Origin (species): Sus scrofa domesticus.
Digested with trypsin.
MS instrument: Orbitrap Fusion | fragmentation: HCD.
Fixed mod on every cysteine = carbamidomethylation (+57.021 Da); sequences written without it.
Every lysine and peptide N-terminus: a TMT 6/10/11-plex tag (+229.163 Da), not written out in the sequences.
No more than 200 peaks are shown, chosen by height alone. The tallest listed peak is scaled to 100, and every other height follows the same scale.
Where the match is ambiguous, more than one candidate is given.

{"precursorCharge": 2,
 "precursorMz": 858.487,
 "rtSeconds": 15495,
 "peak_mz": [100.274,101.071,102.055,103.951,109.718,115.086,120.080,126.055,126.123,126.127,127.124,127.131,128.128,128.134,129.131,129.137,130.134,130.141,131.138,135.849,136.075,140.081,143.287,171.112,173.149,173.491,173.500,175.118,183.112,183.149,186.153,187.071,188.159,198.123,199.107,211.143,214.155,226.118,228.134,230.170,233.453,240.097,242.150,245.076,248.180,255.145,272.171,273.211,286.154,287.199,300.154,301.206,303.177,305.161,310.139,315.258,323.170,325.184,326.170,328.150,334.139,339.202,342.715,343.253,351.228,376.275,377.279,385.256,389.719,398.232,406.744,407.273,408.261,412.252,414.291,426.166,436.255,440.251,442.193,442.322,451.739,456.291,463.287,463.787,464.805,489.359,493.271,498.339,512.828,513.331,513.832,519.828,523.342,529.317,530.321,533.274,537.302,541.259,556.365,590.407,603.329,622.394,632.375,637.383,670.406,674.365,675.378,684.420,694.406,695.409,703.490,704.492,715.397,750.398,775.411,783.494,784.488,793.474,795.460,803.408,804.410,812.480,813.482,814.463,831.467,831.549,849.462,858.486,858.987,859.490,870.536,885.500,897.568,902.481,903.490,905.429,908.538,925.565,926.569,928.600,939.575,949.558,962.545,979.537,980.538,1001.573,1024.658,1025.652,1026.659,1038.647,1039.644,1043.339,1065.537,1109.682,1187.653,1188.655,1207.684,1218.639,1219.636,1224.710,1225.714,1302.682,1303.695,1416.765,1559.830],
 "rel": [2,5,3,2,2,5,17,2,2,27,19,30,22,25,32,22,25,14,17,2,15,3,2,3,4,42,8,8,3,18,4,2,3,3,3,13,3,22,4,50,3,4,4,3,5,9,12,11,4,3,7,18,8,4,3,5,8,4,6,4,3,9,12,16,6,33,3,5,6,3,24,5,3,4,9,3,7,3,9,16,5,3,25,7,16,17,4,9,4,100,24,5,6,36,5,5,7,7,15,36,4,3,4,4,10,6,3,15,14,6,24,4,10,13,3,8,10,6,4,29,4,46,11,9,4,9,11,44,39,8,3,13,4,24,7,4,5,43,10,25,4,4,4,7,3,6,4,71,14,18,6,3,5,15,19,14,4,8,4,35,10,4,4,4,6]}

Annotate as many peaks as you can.
y1 +R (175.118), y2 +P (272.171), y3 +I (385.256), y4 +I (498.339), y7 +FGE (831.467), y9 +VA (1001.573), y10 +W (1187.653), y11 +D (1302.682), b1 +A (301.206), b2 +I (414.291), b3 +D (529.317), b4 +W (715.397), b5 +V (814.463), b6 +A (885.500), b9 +FGE (1218.639), y2-NH3 (255.145), a1 (273.211), parent++ (858.486), imm E (102.055), imm F (120.080), whole tag (230.170), reporter ion (126.123), reporter ion (126.127), reporter ion (127.124), reporter ion (127.131), reporter ion (128.128), reporter ion (128.134), reporter ion (129.131), reporter ion (129.137), reporter ion (130.134), reporter ion (130.141), reporter ion (131.138), b3 isotope (530.321), parent++ isotope (858.987), parent++ 2nd isotope (859.490), y10 isotope (1188.655), b9 isotope (1219.636), y11 isotope (1303.695)

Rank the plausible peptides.
AIDWVAFGEIIPR, very strong

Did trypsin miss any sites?
Missed sites: 0.

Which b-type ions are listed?
b1, b2, b3, b4, b5, b6 and b9.

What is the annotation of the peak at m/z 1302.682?
What appears at m/z 1302.682 is y11, namely the last 11 residues (DWVAFGEIIPR), charge 1+.